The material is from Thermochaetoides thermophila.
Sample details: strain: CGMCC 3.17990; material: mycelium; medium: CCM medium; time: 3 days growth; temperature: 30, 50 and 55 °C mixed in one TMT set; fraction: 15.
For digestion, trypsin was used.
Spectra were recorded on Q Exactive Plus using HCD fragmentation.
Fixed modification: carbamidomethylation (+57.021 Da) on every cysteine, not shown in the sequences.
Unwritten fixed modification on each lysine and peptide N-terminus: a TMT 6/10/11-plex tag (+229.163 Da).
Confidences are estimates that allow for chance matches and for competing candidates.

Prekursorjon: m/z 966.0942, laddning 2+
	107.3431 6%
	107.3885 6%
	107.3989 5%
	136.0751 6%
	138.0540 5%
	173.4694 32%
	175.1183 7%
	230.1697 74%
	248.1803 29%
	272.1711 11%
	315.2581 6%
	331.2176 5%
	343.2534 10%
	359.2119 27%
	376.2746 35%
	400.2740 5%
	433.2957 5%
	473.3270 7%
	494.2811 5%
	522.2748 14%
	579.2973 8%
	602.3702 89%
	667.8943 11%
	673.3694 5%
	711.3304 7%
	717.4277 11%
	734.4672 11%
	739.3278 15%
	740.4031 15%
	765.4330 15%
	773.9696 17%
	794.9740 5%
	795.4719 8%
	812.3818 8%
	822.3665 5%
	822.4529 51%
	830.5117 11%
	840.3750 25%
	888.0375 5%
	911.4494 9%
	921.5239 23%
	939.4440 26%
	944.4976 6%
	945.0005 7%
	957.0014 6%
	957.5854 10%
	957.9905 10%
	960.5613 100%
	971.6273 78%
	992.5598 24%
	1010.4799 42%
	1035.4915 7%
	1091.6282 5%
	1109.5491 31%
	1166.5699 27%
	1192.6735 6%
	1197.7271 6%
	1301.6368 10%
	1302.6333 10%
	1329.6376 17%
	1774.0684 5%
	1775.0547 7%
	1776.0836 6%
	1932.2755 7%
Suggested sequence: IGVKDPEHVLLPR
Chance of being right: 99%
Mods: only the fixed ones; Formula: C83[13C]8H153N21[15N]2O22; Monoisotopic mass: 1930.1770 Da; Precursor error: -1.6 ppm; Cleavages seen: 9 of 12; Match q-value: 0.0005; From protein: Acyltransferase-like protein (CTHT_0068560, G0SH37); Residues: 250-262; Precursor neutral mass: 1930.174 Da
What each peak is:
* 175.1183 = y1
* 272.1711 = y2
* 734.4672 = y6
* 960.5613 = y8
* 794.9740 = y12(2+)
* 343.2534 = b1
* 400.2740 = b2
* 971.6273 = b5
* 1197.7271 = b7
* 667.8943 = b8(2+)
* 717.4277 = b9(2+)
* 773.9696 = b10(2+)
* 830.5117 = b11(2+)
* 315.2581 = a1
* 957.5854 = p-NH3(2+)
* 230.1697 = intact tag
* 795.4719 = y12(2+) isotope